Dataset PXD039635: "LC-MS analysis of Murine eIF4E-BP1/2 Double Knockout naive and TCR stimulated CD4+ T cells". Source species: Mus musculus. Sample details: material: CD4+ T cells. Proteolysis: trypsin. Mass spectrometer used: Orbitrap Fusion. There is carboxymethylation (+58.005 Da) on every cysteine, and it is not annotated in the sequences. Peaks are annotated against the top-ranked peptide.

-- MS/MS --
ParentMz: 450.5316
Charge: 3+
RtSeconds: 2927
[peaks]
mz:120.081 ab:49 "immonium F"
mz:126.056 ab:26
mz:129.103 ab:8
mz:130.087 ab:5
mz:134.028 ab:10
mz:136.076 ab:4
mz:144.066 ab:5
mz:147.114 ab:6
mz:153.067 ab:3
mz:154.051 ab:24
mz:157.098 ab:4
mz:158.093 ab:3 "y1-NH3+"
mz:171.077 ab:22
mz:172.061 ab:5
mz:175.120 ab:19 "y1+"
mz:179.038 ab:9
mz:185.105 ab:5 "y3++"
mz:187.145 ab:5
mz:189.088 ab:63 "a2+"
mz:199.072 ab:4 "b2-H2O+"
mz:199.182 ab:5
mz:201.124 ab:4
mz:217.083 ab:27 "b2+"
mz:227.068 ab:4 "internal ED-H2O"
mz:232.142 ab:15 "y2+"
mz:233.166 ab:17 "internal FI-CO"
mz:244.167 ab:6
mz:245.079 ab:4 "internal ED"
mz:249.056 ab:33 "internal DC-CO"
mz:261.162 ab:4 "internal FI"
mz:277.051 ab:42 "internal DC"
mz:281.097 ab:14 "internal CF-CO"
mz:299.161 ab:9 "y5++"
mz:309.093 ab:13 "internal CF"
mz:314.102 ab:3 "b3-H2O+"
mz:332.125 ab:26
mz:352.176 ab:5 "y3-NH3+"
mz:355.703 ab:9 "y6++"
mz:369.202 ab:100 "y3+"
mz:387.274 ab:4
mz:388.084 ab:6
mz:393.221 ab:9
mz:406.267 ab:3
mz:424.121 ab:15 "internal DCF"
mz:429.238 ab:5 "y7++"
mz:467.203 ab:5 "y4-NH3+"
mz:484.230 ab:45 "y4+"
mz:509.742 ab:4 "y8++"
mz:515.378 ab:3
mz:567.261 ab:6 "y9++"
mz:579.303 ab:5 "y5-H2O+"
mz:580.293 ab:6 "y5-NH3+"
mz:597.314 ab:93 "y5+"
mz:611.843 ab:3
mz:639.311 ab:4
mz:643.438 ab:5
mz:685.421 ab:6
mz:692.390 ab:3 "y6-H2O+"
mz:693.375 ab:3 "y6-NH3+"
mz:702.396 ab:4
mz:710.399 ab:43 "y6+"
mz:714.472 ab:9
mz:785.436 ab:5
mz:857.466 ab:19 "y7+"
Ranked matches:
#1 SEDCFILDHGR (0.99)
PTMs: only the fixed ones
Formula: C56H84N16O21S
Matched intensity: 75%
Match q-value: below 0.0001
Observed mass: 1348.573 Da